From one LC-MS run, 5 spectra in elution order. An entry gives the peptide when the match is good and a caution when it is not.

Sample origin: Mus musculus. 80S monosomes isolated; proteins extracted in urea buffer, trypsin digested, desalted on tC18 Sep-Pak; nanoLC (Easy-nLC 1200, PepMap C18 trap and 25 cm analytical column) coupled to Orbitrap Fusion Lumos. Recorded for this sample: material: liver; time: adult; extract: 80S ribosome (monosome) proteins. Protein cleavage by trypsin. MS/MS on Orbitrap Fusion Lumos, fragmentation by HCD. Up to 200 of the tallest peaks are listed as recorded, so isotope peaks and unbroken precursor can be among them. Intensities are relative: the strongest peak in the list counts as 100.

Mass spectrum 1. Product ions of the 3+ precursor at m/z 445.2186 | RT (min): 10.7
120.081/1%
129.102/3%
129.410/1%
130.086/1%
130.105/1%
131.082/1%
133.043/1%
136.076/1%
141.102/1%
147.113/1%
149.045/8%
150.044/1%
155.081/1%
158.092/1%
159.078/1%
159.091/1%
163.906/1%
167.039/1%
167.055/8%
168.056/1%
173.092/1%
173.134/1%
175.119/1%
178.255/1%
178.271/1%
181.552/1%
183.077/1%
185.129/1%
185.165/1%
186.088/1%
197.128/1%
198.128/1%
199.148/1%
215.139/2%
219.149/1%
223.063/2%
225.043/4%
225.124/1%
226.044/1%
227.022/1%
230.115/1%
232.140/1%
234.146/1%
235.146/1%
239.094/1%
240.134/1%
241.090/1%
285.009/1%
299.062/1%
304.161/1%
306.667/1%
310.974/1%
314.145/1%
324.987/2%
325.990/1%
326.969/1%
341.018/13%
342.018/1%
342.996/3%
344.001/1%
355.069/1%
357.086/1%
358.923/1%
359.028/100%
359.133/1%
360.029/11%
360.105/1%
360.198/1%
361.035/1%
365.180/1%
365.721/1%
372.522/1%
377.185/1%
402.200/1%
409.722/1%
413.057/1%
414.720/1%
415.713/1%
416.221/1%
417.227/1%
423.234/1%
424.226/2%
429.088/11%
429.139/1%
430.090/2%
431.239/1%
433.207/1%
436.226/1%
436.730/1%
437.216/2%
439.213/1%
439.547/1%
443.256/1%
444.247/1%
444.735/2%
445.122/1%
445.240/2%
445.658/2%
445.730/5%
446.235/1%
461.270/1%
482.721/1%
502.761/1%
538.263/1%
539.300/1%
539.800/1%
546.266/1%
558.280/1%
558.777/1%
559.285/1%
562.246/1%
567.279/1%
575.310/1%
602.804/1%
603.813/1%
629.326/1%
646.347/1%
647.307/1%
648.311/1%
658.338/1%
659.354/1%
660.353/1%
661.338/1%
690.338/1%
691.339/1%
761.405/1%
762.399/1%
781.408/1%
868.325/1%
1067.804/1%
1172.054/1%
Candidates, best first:
  EAEWKKEEER	60%
Fragment assignments: [(439.213, "prec-H2O+++"), (439.547, "prec-H2O+++ isotope"), (175.119, "y1"), (690.338, "y5"), (558.280, "y8-H2O++"), (433.207, "y3"), (502.761, "y7++"), (562.246, "y4"), (409.722, "y6++"), (159.091, "imm. W"), (304.161, "y2"), (558.777, "y8-H2O++ isotope"), (567.279, "y8++"), (691.339, "y5 isotope"), (158.092, "y1-NH3"), (173.092, "a2"), (602.804, "y9++"), (402.200, "y9+++"), (314.145, "b5-NH3++"), (183.077, "b2-H2O")]

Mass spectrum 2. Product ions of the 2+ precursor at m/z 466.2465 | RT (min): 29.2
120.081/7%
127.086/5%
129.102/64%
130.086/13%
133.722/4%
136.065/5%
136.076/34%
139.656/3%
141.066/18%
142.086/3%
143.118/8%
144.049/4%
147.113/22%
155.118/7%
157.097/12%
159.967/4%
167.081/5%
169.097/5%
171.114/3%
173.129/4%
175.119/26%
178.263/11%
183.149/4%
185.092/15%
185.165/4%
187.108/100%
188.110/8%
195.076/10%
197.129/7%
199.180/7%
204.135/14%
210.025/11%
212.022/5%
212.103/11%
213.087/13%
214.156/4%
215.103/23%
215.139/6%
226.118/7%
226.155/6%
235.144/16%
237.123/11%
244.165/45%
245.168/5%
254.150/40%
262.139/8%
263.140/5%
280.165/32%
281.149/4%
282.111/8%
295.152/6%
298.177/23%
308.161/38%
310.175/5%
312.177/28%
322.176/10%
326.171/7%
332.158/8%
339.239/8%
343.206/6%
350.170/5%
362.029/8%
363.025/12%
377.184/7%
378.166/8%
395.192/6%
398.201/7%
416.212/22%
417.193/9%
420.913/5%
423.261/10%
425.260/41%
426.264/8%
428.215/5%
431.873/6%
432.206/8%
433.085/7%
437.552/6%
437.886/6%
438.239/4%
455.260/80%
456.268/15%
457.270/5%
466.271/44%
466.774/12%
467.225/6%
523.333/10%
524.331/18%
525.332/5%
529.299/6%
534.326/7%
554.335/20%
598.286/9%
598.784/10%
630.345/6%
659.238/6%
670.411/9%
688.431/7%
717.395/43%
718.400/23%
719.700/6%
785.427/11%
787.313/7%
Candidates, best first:
  DVYVPNPK	98%
Mods: none
Backbone bonds with an ion: 5 of 7
Fragment assignments: [(187.108, "a2"), (455.260, "y4"), (129.102, "y1-H2O"), (244.165, "y2"), (717.395, "y6"), (136.076, "imm. Y"), (718.400, "y6 isotope"), (215.103, "b2"), (147.113, "y1"), (554.335, "y5"), (456.268, "y4 isotope"), (130.086, "y1-NH3"), (188.110, "a2 isotope"), (378.166, "b3"), (226.155, "y2-H2O"), (457.270, "y4 2nd isotope"), (350.170, "a3"), (245.168, "y2 isotope"), (438.239, "y4-NH3")]

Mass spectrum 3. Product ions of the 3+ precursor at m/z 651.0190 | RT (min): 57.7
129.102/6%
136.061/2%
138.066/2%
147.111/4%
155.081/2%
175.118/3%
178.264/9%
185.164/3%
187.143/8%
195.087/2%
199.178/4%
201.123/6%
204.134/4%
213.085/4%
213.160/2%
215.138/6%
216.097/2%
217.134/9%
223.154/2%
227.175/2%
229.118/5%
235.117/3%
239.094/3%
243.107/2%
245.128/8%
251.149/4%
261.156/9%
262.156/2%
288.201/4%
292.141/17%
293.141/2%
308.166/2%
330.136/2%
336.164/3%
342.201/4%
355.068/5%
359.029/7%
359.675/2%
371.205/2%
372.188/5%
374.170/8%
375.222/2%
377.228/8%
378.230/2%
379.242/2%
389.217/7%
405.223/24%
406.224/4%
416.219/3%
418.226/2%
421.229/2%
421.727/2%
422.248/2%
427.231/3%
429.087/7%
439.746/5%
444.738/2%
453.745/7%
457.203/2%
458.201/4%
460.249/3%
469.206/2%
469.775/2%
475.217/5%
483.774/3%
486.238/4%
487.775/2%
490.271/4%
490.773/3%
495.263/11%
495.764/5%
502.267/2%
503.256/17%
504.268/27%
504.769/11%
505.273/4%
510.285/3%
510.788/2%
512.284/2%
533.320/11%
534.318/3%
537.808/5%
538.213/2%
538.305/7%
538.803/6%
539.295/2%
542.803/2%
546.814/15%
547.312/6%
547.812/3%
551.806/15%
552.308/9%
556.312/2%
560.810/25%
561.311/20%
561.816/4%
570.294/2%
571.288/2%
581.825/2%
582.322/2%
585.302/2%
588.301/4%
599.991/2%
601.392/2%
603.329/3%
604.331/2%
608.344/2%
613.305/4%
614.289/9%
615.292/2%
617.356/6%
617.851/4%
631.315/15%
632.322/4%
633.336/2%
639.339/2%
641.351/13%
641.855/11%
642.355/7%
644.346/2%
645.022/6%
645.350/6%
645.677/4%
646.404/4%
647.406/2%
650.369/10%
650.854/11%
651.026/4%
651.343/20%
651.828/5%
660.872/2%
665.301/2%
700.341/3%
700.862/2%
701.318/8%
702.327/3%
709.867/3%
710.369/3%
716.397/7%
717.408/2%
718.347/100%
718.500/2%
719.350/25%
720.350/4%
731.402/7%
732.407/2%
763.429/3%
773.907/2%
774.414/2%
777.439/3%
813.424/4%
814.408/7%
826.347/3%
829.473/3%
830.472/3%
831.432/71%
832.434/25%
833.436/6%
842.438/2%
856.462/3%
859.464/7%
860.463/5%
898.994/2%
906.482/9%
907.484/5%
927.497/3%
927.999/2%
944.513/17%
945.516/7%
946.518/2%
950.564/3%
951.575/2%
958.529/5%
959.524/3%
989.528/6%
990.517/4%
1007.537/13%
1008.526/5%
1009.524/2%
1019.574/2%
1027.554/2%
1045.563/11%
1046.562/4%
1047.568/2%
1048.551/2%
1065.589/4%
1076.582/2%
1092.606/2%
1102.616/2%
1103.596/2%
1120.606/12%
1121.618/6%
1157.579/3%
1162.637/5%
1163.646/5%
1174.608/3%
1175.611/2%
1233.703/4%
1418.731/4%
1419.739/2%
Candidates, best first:
  SIRNPRDPALLQQWEK	90%
Mods: none
Backbone bonds with an ion: 5 of 15
Fragment assignments: [(718.347, "y5"), (831.432, "y6"), (504.268, "b9++"), (719.350, "y5 isotope"), (560.810, "b10++"), (832.434, "y6 isotope"), (561.311, "b10++ isotope"), (944.513, "y7"), (551.806, "b10-H2O++"), (1007.537, "b9"), (1120.606, "b10"), (504.769, "b9++ isotope"), (495.263, "b9-H2O++"), (552.308, "b10-H2O++ isotope"), (701.318, "y5-NH3"), (945.516, "y7 isotope"), (814.408, "y6-NH3"), (1121.618, "b10 isotope"), (617.356, "b11++"), (129.102, "y1-H2O"), (989.528, "b9-H2O"), (645.022, "prec-H2O+++"), (833.436, "y6 2nd isotope"), (201.123, "b2"), (495.764, "b9-H2O++ isotope"), (1233.703, "b11"), (505.273, "b9++ 2nd isotope"), (561.816, "b10++ 2nd isotope"), (720.350, "y5 2nd isotope"), (990.517, "b9-NH3"), (199.178, "internal-LL-CO"), (147.111, "y1"), (813.424, "y6-H2O"), (213.085, "internal-DP"), (927.497, "y7-NH3"), (416.219, "y6++"), (700.341, "y5-H2O"), (702.327, "y5-NH3 isotope"), (227.175, "internal-LL"), (608.344, "b11-H2O++"), (1102.616, "b10-H2O"), (359.675, "y5++"), (1103.596, "b10-NH3"), (946.518, "y7 2nd isotope")]
Likely interfering peptide: EVLVQGTIGDLR, 2+, precursor 650.36. Ions: y1 175.118, b2 229.118, y2 288.201, b3 342.201, y4 460.249, y7 731.402, y8 859.464, y9 958.529

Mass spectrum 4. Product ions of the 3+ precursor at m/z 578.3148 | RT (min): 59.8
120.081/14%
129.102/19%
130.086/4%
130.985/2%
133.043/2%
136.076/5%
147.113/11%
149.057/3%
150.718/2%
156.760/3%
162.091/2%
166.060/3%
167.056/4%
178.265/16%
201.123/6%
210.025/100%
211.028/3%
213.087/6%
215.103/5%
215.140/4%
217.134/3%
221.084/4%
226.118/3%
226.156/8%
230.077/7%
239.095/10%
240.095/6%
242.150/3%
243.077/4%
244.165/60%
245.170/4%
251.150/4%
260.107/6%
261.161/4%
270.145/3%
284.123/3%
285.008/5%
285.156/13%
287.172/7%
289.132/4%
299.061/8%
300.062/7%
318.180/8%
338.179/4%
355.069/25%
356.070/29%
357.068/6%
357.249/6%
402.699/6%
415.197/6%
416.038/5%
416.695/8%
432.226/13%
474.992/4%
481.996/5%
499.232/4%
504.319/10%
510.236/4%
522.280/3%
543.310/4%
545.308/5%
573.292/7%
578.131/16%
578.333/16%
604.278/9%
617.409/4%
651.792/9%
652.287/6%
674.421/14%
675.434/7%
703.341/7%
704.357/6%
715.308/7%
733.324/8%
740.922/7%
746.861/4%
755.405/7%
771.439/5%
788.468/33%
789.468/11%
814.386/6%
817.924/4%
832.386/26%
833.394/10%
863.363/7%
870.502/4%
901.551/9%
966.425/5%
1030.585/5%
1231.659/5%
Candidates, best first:
  VC(cam)KTDVEINGLFIPK	99%
Mods: carbamidomethylation on C2
Backbone bonds with an ion: 11 of 14
Fragment assignments: [(244.165, "y2"), (788.468, "y7"), (832.386, "b7"), (129.102, "y1-H2O"), (120.081, "imm. F"), (674.421, "y6"), (432.226, "internal-NGLF"), (285.156, "internal-ING"), (147.113, "y1"), (789.468, "y7 isotope"), (504.319, "y4"), (833.394, "b7 isotope"), (604.278, "b5"), (901.551, "y8"), (416.695, "b7++"), (318.180, "internal-GLF"), (226.156, "y2-H2O"), (703.341, "b6"), (260.107, "b2"), (814.386, "b7-H2O"), (357.249, "y3"), (771.439, "y7-NH3"), (1030.585, "y9"), (245.170, "y2 isotope"), (130.086, "y1-NH3"), (617.409, "y5"), (133.043, "imm. C(cam)")]

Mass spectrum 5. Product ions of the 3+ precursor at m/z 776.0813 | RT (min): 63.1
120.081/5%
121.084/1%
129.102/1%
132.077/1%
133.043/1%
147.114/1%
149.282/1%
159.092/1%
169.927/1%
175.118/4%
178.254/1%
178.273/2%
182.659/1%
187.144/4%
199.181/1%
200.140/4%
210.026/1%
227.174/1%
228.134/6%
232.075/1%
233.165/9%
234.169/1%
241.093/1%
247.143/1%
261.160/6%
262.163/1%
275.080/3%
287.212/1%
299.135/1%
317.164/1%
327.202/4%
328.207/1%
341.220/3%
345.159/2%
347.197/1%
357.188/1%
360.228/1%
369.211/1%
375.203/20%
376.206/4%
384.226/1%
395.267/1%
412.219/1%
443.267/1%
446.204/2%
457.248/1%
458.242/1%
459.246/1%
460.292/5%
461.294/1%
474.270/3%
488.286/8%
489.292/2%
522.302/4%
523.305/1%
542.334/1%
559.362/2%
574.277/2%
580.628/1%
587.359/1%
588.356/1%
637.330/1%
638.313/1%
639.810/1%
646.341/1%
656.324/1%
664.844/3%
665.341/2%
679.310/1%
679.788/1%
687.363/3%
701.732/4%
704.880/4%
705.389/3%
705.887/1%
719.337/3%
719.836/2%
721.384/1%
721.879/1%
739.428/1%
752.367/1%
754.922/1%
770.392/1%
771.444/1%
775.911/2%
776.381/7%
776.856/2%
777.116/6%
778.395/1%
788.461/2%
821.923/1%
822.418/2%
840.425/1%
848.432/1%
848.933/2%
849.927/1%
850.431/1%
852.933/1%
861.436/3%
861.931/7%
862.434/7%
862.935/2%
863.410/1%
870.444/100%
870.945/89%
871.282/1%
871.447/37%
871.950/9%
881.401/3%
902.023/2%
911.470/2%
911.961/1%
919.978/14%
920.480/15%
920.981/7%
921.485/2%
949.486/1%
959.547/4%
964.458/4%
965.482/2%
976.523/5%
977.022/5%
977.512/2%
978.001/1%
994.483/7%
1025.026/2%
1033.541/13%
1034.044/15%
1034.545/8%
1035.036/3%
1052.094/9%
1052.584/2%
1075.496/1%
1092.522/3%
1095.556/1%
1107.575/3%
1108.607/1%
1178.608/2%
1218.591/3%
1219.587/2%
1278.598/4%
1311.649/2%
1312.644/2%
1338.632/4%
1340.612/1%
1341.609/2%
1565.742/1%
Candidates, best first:
  FINLVPSNLPHEATRDTVFR	99%
Mods: none
Backbone bonds with an ion: 11 of 19
Fragment assignments: [(870.444, "y15++"), (870.945, "y15++ isotope"), (871.447, "y15++ 2nd isotope"), (375.203, "b3"), (1034.044, "y18++ isotope"), (920.480, "y16++ isotope"), (919.978, "y16++"), (1033.541, "y18++"), (871.950, "y15++ 3rd isotope"), (233.165, "a2"), (1034.545, "y18++ 2nd isotope"), (488.286, "b4"), (862.434, "y15-NH3++ isotope"), (861.931, "y15-NH3++"), (920.981, "y16++ 2nd isotope"), (228.134, "internal-IN"), (261.160, "b2"), (460.292, "a4"), (977.022, "y17++ isotope"), (976.523, "y17++"), (120.081, "imm. F"), (522.302, "y4"), (376.206, "b3 isotope"), (200.140, "internal-IN-CO"), (327.202, "internal-NLV"), (175.118, "y1"), (861.436, "y15-H2O++"), (664.844, "y11++"), (341.220, "internal-INL"), (1025.026, "y18-NH3++"), (489.292, "b4 isotope"), (822.418, "y14++ isotope"), (559.362, "a5"), (665.341, "y11++ isotope"), (1312.644, "y11-NH3 isotope"), (911.470, "y16-NH3++"), (862.935, "y15-NH3++ 2nd isotope"), (1311.649, "y11-NH3"), (921.485, "y16++ 3rd isotope"), (523.305, "y4 isotope"), (299.135, "internal-PSN"), (821.923, "y14++"), (656.324, "y11-NH3++"), (587.359, "b5"), (262.163, "b2 isotope"), (328.207, "internal-NLV isotope"), (461.294, "a4 isotope"), (234.169, "a2 isotope"), (721.384, "y12++"), (778.395, "y13++"), (412.219, "internal-PSNL"), (770.392, "prec-NH3+++"), (771.444, "b7"), (357.188, "b3-H2O"), (247.143, "internal-VF"), (637.330, "y5"), (121.084, "imm. F isotope")]
Likely interfering peptide: TIC(cam)AILENYQAEK, 2+, precursor 776.89. Ions: y1 147.114, b4 446.204, y5 638.313, y7 881.401, y8 994.483, y10 1178.608, y11 1338.632